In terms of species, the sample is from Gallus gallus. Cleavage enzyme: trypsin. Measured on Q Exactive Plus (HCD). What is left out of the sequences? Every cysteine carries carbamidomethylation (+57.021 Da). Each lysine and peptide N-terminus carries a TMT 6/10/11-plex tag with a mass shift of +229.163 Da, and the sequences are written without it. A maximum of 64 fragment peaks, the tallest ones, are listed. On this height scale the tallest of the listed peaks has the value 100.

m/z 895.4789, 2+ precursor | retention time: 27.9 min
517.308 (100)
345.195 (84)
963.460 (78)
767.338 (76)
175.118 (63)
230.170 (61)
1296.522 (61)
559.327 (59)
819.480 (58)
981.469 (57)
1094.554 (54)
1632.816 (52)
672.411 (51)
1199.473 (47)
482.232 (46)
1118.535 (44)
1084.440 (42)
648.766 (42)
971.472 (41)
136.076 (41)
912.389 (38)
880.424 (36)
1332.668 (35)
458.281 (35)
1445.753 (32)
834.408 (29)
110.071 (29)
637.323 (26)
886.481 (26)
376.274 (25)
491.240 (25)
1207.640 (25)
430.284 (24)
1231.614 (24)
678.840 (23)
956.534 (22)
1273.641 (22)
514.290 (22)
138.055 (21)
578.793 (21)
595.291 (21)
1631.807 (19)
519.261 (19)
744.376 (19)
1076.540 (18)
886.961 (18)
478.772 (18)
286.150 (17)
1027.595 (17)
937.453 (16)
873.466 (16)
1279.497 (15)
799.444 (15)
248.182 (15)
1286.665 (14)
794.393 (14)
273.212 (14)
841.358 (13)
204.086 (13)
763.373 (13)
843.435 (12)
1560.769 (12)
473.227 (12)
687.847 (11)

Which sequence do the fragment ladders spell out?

A neutral mass of 1788.943 Da follows from the precursor at m/z 895.4789 with charge 2+.

The y-ion series, read from the C-terminus, with a start of 19.018 (water plus a proton):
y1 175.118: +156.100 = R
y? 517.308: +342.190 = perhaps R + W (order unknown)
y? 763.373: +246.065 = perhaps D + M (order unknown)
y? 834.408: +71.035 = A
y? 971.472: +137.064 = H
y? 1118.535: +147.063 = F
y? 1231.614: +113.079 = L/I
y? 1332.668: +101.054 = T
y? 1445.753: +113.085 = L/I
End of the y ladder to MH+: 344.20 = D with the terminal +229.16

b fragments, read from the N-terminus, starting with one proton (1.007):
b1 345.195: +344.188 = D with the terminal +229.16
b2 458.281: +113.086 = L/I
b3 559.327: +101.046 = T
b4 672.411: +113.084 = L/I
b5 819.480: +147.069 = F
b6 956.534: +137.054 = H
b? 1273.641: +317.107 = perhaps M + W (order unknown)

What the steps support is DLTLFHA<gap 246.065><gap 342.190>R; they leave the rest open. L is written for L/I.

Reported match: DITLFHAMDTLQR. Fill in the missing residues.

246.065 = MD (calculated 246.067)
342.190 = TLQ (calculated 342.190)
Its calculated mass is 1788.940 Da, and the precursor gives 1788.943.

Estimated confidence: 99%
Annotation: 110.071 -> imm H, 175.118 -> y1, 230.170 -> tag ion, 286.150 -> y2-NH3, 345.195 -> b1, 430.284 -> a2, 458.281 -> b2, 478.772 -> b6^2+, 514.290 -> b7^2+, 517.308 -> y4, 559.327 -> b3, 637.323 -> b9^2+, 672.411 -> b4, 678.840 -> b10-H2O^2+, 687.847 -> b10^2+, 763.373 -> y6, 819.480 -> b5, 834.408 -> y7, 886.961 -> prec-NH3^2+, 956.534 -> b6, 971.472 -> y8, 1118.535 -> y9, 1231.614 -> y10, 1273.641 -> b9, 1332.668 -> y11, 1445.753 -> y12